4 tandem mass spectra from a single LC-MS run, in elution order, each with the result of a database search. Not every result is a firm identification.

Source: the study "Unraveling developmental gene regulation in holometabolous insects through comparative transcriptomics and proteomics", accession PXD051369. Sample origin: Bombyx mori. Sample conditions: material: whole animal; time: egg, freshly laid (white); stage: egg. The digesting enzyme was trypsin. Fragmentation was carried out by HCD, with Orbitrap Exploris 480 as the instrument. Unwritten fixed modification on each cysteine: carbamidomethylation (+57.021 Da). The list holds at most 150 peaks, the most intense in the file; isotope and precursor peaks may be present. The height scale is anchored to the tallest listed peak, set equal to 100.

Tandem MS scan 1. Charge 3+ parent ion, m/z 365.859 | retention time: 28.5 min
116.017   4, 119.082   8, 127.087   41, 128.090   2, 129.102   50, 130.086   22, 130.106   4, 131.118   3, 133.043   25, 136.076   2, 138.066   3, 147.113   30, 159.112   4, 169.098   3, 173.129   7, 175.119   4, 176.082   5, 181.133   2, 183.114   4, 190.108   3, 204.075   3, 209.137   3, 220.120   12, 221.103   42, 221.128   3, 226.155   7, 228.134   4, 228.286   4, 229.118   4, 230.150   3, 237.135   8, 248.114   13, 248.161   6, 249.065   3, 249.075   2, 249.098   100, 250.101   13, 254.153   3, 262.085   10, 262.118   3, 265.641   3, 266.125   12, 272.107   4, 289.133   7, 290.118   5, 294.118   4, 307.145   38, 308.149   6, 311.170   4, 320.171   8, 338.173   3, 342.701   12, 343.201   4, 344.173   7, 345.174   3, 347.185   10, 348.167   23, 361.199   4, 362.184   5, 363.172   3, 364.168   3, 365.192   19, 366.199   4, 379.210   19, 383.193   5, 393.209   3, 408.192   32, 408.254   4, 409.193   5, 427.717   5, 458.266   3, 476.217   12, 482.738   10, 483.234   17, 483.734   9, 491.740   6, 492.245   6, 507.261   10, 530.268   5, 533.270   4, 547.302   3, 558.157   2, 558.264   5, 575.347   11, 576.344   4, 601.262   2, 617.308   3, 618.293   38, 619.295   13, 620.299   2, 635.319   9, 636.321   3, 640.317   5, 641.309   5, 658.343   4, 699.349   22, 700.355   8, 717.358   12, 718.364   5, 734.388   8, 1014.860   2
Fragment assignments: y1 +K 147.113 | y2 +C 307.145 | y3 +T 408.192 | y4 +V 507.261 | y5 +Q(-17.03) 618.293 | y6 +V 717.358 | y7^2 +H 427.717 | y8^2 +Q 491.740 | b3 +IQH 379.210 | b3^2 190.108 | y1-H2O 129.102 | y1-NH3 130.086 | y2-H2O 289.133 | y2-NH3 290.118 | y5-NH3 601.262 | y6-H2O 699.349 | y8-H2O^2 482.738 | y8-NH3^2 483.234 | b3-H2O 361.199 | b3-NH3 362.184 | int. HVQ(-17.03) 348.167 | int. QHV 365.192 | imm(C(cam)) 133.043 | y1-H2O M+1 130.106 | y2 M+1 308.149 | int. QHV M+1 366.199 | y3 M+1 409.193 | y8-NH3^2 M+1 483.734 | y8^2 M+1 492.245 | y5 M+1 619.295 | y5 M+2 620.299 | y6-H2O M+1 700.355 | y6 M+1 718.364
Rank 1: IQHVQ(-17.03)VTCK
Reliability: 60%
Precursor neutral mass: 1094.555 Da

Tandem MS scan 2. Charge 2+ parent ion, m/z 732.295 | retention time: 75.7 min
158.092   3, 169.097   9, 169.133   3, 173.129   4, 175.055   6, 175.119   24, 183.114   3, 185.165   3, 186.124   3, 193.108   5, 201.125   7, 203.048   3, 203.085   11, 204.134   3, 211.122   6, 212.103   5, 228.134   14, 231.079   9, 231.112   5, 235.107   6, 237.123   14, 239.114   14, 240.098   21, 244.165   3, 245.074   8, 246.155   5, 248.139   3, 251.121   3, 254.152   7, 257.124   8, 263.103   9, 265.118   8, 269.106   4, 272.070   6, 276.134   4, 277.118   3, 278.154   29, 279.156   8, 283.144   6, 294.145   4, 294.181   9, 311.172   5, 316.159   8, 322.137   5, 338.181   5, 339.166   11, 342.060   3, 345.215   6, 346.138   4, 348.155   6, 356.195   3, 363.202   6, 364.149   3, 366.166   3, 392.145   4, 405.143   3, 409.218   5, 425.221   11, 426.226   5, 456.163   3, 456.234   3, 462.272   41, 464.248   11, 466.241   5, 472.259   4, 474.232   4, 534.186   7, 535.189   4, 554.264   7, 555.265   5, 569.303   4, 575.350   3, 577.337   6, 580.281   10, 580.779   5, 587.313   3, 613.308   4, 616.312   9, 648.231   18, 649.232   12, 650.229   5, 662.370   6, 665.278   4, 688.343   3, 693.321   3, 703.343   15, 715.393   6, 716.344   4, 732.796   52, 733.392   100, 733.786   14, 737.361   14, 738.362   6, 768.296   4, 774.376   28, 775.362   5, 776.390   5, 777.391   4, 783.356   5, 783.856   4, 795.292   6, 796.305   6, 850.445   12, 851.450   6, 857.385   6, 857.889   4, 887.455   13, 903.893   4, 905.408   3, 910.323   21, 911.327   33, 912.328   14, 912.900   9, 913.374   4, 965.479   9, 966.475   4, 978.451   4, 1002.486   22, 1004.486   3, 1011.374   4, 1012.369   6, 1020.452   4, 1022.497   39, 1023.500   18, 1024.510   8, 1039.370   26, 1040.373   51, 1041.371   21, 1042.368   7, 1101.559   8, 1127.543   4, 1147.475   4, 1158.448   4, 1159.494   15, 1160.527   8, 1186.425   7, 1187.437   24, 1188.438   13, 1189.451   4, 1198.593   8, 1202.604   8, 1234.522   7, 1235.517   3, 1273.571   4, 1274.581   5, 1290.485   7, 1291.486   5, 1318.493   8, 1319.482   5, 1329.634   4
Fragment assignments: y2 +MK 278.154 | y3 +F 425.221 | y4 +E 554.264 | b2 +M(+15.99)T(-18.01) 231.079 | b4 +SS 405.143 | b5 +E 534.186 | b6 +N 648.231 | b7 +F 795.292 | b8 +D 910.323 | b9 +E 1039.370 | b10 +F 1186.425 | y7-NH3 913.374 | a2 203.085 | a9 1011.374 | y2 M+1 279.156 | y3 M+1 426.226 | b5 M+1 535.189 | y4 M+1 555.265 | b6 M+1 649.232
Rank 1: M(+15.99)T(-18.01)SSENFDEFMK
Reliability: 50%
Competing matches: M(+15.99)TS(-18.01)SENFDEFMK, 15%; M(+15.99)TSS(-18.01)ENFDEFMK, 15%; M(+15.99)TSSE(-18.01)NFDEFMK, 10%
Too few site-determining ions to place the modification firmly.
From protein: Fatty acid-binding protein, muscle (BmFABP1, Q2QEH2)
Precursor neutral mass: 1462.575 Da

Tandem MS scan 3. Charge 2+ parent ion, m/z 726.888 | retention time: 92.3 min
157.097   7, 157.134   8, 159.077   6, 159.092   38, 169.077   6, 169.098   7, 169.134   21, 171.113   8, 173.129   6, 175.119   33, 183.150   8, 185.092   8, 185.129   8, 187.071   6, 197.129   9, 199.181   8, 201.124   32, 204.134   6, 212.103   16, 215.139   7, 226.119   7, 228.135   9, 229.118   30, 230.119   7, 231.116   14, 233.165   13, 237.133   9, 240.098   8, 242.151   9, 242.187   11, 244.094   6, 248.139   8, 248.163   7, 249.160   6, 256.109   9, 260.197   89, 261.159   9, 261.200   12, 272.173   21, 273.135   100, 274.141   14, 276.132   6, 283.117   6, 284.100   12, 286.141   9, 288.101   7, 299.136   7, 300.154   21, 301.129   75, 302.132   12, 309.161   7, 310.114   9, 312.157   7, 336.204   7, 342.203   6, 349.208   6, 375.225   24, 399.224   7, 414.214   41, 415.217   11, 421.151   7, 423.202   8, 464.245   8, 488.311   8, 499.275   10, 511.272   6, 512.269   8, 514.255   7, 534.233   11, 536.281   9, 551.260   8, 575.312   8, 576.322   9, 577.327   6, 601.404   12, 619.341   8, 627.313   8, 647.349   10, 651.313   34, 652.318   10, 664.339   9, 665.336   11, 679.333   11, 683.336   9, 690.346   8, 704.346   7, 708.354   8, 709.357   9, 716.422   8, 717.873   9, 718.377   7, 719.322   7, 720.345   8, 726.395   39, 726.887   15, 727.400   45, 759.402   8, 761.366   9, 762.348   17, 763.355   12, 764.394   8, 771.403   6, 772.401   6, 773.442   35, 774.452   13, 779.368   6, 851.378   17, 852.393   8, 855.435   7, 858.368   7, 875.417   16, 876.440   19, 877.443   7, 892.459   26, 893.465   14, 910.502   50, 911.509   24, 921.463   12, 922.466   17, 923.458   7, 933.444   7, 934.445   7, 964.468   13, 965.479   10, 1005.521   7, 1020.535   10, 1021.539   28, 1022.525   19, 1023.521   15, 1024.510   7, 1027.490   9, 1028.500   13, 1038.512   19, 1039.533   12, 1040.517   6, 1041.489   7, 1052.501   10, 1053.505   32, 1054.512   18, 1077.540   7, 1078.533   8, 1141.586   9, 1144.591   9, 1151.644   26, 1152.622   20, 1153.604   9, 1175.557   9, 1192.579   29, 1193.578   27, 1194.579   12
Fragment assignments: y2 +LK 260.197 | y3 +D 375.225 | y4 +L 488.311 | y6 +DL 716.422 | y7 +G 773.442 | y8 +H 910.502 | y10 +LQ 1151.644 | y10^2 576.322 | b2 +NW 301.129 | b3 +L 414.214 | b5 +QH 679.333 | b7 +GD 851.378 | b8 +L 964.468 | b9 +L 1077.540 | b10 +D 1192.579 | y2-H2O 242.187 | y9-NH3 1021.539 | y9-NH3^2 511.272 | b2-H2O 283.117 | b2-NH3 284.100 | b6-NH3 719.322 | b10-NH3 1175.557 | a2 273.135 | precursor-NH3^2 717.873 | int. DL-CO 201.124 | int. DL 229.118 | int. LQ 242.151 | int. GDL 286.141 | int. HGD 310.114 | int. DLL 342.203 | int. GDLL 399.224 | int. HGDL 423.202 | imm(W) 159.092 | int. DL M+1 230.119 | y2 M+1 261.200 | a2 M+1 274.141 | b2 M+1 302.132 | b3 M+1 415.217 | precursor-NH3^2 M+1 718.377 | y7 M+1 774.452 | y8 M+1 911.509 | b8 M+1 965.479 | b10 M+1 1193.578 | b10 M+2 1194.579
Rank 1: NWLQHGDLLDLK at M+1
Reliability: 99%
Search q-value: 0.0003
From protein: Uncharacterized protein (A0A8R1WLM5)
Precursor neutral mass: 1451.761 Da (M+1 peak)

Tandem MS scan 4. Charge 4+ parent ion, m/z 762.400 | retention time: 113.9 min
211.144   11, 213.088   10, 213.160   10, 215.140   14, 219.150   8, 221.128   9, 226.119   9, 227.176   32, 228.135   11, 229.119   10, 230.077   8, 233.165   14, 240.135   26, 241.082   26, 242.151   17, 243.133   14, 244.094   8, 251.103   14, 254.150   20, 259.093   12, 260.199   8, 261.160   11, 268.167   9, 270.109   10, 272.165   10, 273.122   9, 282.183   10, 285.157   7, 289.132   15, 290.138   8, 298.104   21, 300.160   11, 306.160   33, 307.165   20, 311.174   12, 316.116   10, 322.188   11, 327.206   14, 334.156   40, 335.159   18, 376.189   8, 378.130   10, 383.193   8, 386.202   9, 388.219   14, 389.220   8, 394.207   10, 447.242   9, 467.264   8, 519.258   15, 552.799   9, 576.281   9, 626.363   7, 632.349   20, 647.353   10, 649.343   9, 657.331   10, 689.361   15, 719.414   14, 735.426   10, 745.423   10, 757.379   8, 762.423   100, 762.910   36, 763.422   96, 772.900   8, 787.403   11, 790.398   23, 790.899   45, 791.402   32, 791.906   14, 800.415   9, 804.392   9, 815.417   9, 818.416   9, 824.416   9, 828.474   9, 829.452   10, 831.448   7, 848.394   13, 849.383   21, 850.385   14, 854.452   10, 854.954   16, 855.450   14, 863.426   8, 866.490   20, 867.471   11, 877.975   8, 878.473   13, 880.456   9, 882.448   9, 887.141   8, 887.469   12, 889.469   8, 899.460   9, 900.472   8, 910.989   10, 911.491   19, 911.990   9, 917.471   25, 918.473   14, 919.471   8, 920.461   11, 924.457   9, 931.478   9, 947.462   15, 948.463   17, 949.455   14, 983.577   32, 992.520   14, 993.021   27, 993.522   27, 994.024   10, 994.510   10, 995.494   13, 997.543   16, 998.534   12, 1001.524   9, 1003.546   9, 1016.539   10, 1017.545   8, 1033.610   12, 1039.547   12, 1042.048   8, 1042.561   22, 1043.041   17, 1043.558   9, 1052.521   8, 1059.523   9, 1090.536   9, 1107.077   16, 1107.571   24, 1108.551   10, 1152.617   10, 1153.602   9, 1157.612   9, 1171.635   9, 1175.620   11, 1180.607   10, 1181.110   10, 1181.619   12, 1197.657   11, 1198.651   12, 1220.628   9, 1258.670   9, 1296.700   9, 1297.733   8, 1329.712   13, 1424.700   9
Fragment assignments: y2 +FR 322.188 | y6 719.414 | y7 +F 866.490 | y8 +H 1003.546 | y9^2 +T 552.799 | y15^2 880.456 | y17^2 +EL 1001.524 | y24^3 887.141 | b2 +EE 259.093 | b3 +G 316.116 | b21^2 1090.536 | y17-H2O^2 992.520 | y17-NH3^2 993.021 | b2-H2O 241.082 | b3-H2O 298.104 | y24^3 M+1 887.469 | y17-NH3^2 M+1 993.522 | y17-NH3^2 M+2 994.024
Rank 1: EEGAPAAAPLHELLQDALDTHFQGLVFR at M+1
Reliability: 75%
Precursor neutral mass: 3045.571 Da (M+1 peak)